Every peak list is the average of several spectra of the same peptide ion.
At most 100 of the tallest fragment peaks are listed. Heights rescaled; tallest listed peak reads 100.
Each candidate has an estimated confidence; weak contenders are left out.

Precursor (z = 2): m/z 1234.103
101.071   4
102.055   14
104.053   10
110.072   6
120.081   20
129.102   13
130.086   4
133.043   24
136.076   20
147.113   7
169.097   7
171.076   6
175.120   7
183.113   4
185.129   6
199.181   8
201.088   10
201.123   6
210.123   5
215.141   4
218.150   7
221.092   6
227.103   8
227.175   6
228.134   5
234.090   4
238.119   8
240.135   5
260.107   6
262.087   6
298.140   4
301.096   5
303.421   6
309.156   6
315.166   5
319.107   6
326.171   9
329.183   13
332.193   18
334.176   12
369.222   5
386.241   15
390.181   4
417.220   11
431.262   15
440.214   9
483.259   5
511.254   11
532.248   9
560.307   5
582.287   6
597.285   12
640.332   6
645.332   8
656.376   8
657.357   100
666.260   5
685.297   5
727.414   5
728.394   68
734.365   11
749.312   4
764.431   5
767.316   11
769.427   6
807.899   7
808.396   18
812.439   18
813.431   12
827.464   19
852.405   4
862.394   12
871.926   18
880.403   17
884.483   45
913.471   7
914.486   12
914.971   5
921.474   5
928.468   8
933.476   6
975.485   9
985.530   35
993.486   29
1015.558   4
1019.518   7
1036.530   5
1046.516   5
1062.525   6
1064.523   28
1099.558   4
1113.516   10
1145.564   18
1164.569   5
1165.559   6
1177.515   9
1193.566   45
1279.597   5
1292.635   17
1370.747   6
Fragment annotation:
mz,ion
102.055,E immonium
104.053,M immonium
110.072,H immonium
120.081,F immonium
129.102,y1-H2O
130.086,y1-NH3
133.043,C(cam) immonium
136.076,Y immonium
147.113,y1
201.123,y2-NH3
218.150,y2
301.096,int C[Carbamidomethyl]TG-H2O
315.166,y3-NH3
319.107,int C[Carbamidomethyl]TG
326.171,int PEV
332.193,y3
431.262,y4
440.214,int PEVN
511.254,int PEVNA
560.307,y5
640.332,y6-NH3
657.357,y6
749.312,b6-H2O
767.316,b6
852.405,a7
862.394,b7-H2O
880.403,b7
975.485,b8-H2O
993.486,b8
1036.530,a9
1046.516,b9-H2O
1064.523,b9
1165.559,a10
1193.566,b10
1292.635,b11
Candidate: MSYFHTLLAEVC[Carbamidomethyl]TGVTPEVNAK
Estimated confidence: near certain
PTMs: carbamidomethylation on C12
Molecular formula: C109H171N27O34S2
Theoretical neutral mass: 2466.1923 Da
Intensity explained: 45%
Cleavages seen: 12 of 21

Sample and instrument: Origin (species): Escherichia coli. Fragmented using HCD.